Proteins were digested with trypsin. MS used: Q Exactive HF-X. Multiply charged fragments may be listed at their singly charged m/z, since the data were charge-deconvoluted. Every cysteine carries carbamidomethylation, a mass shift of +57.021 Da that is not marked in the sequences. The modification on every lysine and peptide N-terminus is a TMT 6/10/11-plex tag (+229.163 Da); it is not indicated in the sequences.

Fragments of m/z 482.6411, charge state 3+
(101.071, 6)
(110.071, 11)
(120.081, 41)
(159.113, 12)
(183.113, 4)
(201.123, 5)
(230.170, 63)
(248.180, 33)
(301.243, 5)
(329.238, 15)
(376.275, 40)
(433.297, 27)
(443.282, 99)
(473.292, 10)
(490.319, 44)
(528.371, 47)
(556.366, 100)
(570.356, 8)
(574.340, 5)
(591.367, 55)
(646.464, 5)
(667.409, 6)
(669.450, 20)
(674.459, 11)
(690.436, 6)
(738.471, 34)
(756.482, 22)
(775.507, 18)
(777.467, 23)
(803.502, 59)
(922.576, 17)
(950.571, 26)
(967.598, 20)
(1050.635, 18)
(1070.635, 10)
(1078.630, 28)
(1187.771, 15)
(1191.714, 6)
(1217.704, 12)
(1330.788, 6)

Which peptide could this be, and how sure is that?
VNIISVTNK
Confidence: high

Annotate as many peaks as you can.
183.11 = internal IS-H2O, 201.12 = internal IS, 230.17 = whole tag, 301.24 = a1+, 329.24 = b1+, 376.28 = y1+, 443.28 = b2+, 473.29 = y2-NH3+, 490.32 = y2+, 528.37 = a3+, 556.37 = b3+, 574.34 = y3-NH3+, 591.37 = y3+, 669.45 = b4+, 690.44 = y4+, 738.47 = b5-H2O+, 756.48 = b5+, 777.47 = y5+, 1070.64 = b8+

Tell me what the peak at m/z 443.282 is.
m/z 443.282 is assigned as b2+, that is, the first 2 residues (VN), charge 1+.

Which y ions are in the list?
y1, y2, y3, y4 and y5.